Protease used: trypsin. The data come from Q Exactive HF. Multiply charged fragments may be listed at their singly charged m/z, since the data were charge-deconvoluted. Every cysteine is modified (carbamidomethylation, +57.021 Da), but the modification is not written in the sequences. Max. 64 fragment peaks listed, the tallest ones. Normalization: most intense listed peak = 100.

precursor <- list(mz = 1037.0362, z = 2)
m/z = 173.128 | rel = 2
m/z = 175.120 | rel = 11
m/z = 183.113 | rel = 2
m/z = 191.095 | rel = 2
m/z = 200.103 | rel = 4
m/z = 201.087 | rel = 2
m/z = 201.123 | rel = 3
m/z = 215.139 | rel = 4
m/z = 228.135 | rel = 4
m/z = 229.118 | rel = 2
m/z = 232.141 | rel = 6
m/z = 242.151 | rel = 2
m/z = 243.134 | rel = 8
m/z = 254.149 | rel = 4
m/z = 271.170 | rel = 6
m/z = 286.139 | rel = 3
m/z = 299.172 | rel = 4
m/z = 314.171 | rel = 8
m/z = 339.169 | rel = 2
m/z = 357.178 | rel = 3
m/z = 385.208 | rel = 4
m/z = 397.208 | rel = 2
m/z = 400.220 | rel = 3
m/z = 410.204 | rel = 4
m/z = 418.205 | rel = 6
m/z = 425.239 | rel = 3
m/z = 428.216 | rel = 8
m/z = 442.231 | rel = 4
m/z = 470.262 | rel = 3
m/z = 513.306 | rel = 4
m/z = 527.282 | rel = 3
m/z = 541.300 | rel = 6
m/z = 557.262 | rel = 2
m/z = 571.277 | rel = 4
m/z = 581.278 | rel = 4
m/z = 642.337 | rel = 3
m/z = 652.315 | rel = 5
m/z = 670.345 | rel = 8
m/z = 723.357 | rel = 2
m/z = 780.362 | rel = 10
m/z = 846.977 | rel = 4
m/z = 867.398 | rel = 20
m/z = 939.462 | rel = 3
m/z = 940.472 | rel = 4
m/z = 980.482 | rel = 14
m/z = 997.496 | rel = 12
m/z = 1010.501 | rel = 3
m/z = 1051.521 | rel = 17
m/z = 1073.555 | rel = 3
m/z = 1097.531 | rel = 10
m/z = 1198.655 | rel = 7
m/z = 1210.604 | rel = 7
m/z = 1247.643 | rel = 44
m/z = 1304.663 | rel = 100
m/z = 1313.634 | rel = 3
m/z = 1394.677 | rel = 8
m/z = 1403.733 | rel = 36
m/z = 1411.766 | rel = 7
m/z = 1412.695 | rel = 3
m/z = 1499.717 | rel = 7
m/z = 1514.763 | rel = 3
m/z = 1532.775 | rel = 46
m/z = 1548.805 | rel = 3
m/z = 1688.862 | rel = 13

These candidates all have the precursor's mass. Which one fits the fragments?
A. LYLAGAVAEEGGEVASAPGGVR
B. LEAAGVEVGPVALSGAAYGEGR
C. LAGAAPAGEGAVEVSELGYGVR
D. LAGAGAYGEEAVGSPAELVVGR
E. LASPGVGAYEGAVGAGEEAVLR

B, namely LEAAGVEVGPVALSGAAYGEGR. How many b and y ions match? 2 for A, 18 for B, 3 for C, 4 for D and 2 for E.

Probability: 0.99
Assignments: 173.128 = internal LS-CO, 175.120 = y1, 183.113 = internal LS-H2O, 200.103 = internal AAG, 201.087 = internal EA, 201.123 = internal LS, 215.139 = a2, 228.135 = internal AGV, 229.118 = internal VE, 232.141 = y2, 243.134 = b2, 254.149 = internal VGP, 286.139 = internal GVE, 299.172 = internal AAGV, 314.171 = b3, 357.178 = internal AGVE, 385.208 = b4, 418.205 = y4, 442.231 = b5, 513.306 = a6, 541.300 = b6, 670.345 = b7, 780.362 = y8, 867.398 = y9, 980.482 = y10, 1051.521 = y11, 1247.643 = y13, 1304.663 = y14, 1403.733 = y15, 1514.763 = y16-H2O, 1532.775 = y16, 1688.862 = y18